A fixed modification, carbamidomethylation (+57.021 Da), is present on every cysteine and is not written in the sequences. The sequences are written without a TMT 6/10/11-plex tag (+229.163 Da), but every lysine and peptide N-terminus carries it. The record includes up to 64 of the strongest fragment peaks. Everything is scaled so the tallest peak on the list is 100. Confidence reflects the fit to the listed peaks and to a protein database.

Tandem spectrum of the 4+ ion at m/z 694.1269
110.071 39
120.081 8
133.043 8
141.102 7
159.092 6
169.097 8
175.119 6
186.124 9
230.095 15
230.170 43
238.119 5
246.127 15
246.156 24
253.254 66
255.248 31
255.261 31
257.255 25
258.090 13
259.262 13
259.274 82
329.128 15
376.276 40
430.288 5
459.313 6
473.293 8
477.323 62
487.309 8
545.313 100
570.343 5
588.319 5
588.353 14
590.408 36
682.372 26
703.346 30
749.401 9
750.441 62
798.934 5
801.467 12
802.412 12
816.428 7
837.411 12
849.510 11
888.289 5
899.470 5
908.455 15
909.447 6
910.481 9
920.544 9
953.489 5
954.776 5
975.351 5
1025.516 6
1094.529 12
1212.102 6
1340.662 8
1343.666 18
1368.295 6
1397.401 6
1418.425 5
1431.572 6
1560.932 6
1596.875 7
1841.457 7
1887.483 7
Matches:
1. SLDHIDDKDVPCAVCLTK | 99%
Chemical formula: C111[13C]12H204N27[15N]3O37S2; Theoretical neutral mass: 2772.4759 Da; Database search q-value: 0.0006; Order not fixed by the main ion series: S1-L2, I5-D6, K8-D9, P11-C12
Peaks accounted for: 110.07 [Imm-H], 133.04 [Imm-C(cam)], 230.17 [whole tag], 329.13 [internal-PCA], 376.28 [y1], 430.29 [b2], 459.31 [y2-H2O], 477.32 [y2], 545.31 [b3], 588.32 [internal-DDK], 590.41 [y3], 682.37 [b4], 703.35 [internal-DDKD], 749.40 [b9++], 750.44 [y4], 798.93 [b10++], 849.51 [y5], 910.48 [b6], 920.54 [y6], 1025.52 [b7], 1596.88 [b10]

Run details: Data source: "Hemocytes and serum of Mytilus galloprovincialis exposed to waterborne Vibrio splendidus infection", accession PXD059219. Derived from Mytilus galloprovincialis. Sample conditions: run type: fraction series; material: hemocytes; tmt mix: 5 control and 5 Vibrio splendidus infected pools; fraction: high pH fraction 5. Peptides were generated by digestion with trypsin. Spectra from LTQ Orbitrap Elite.